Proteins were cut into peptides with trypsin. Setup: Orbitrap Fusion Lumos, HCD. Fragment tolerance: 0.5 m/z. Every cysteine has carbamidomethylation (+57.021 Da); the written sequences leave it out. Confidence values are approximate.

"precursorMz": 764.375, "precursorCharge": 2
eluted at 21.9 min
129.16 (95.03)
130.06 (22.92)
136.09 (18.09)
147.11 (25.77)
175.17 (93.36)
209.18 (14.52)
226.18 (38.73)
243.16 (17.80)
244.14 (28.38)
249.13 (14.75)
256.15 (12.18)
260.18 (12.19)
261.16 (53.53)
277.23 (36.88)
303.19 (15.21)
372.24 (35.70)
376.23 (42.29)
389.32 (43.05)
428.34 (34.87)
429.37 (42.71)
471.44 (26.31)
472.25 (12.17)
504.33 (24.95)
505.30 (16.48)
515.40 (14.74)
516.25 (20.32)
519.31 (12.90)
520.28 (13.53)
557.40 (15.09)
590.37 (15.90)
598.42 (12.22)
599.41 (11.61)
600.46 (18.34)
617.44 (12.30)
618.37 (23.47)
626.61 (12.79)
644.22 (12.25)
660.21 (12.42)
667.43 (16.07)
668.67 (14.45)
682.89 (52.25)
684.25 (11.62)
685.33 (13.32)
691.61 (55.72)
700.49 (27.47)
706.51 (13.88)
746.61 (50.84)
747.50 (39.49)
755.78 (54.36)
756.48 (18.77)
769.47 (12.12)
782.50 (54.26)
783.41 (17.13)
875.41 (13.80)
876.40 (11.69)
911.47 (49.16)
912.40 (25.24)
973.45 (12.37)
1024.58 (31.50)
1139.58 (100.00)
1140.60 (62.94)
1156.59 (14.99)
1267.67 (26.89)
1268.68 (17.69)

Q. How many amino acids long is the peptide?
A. 12 residues.

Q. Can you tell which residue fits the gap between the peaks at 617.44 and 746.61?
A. The gap is 129.17, which matches glutamate (E), residue mass 129.04.

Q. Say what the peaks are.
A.
129.16	y1-H2O
147.11	y1
243.16	y2-H2O
261.16	y2
303.19	b2-NH3
389.32	y3
504.33	y4
520.28	b4
600.46	y5-NH3
617.44	y5
667.43	b5
682.89	y11^2
691.61	b11^2
746.61	y6
755.78	p-H2O^2
782.50	b6
783.41	b6 iso1
911.47	b7
912.40	b7 iso1
1024.58	b8
1139.58	b9
1140.60	b9 iso1
1267.67	b10
1268.68	b10 iso1

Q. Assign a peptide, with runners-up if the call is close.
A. YREAFDELDKNK (99%)

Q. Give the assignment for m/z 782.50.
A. That peak, m/z 782.50, is b6: the first 6 residues (YREAFD), charge 1+.

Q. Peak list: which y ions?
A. y1, y2, y3, y4, y5, y6 and y11.